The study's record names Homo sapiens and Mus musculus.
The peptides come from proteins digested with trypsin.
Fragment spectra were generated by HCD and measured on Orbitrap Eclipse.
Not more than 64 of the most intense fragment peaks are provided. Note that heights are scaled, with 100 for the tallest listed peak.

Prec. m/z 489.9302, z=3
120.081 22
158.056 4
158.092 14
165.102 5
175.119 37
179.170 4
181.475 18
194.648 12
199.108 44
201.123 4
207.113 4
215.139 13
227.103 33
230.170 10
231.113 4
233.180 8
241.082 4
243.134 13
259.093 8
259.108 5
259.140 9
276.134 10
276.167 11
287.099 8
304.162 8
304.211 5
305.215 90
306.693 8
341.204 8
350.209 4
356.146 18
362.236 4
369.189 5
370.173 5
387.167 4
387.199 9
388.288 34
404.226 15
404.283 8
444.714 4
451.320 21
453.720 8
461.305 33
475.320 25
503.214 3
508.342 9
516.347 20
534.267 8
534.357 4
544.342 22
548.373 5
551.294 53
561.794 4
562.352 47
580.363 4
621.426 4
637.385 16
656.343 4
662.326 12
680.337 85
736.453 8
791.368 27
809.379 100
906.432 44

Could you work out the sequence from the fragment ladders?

The precursor has m/z 489.9302 and charge 3+, which gives a neutral mass of 1466.769 Da.

y series read C-terminus first; origin at water plus a proton (19.018):
y1 175.119: +156.101 = R
y2 276.167: +101.048 = T
y4 551.294: +275.127 = a gap, perhaps F + Q
y5 680.337: +129.043 = E
y6 809.379: +129.042 = E
y7 906.432: +97.053 = P
The gap from the last y ion to the whole peptide (MH+) is 561.34, which corresponds to a gap, perhaps R + T, after taking off the terminal +304.21

From a start of one proton (1.007), the b ions read from the N-terminal end:
b1 404.283: +403.276 = V with the terminal +304.21
b3 562.352: +158.069 = a gap, perhaps A + S, or G + T

That gives (tmtpro)-V<gap 158.069>PEE<gap 275.127>TR; these steps do not settle the rest.

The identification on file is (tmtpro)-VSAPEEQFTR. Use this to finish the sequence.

SA accounts for the 158.069 gap (calc. 158.069).
QF accounts for the 275.127 gap (calc. 275.127).
The whole peptide comes to 1466.769 Da, against 1466.769 measured.

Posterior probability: 85%
Competing matches: (tmtpro)-VSAPEEFQTR 10%
Peak identities, assuming the first:
mz,ion
120.081,imm(F)
158.092,y1-NH3
175.119,y1
199.108,int. PE-CO
227.103,int. PE
241.082,int. EE-H2O
259.093,int. EE
259.140,y2-NH3
276.134,int. QF
276.167,y2
305.215,whole tag
356.146,int. PEE
404.283,b1
444.714,y7-H2O++
453.720,y7++
534.267,y4-NH3
534.357,a3
544.342,b3-H2O
551.294,y4
562.352,b3
662.326,y5-H2O
680.337,y5
791.368,y6-H2O
809.379,y6
906.432,y7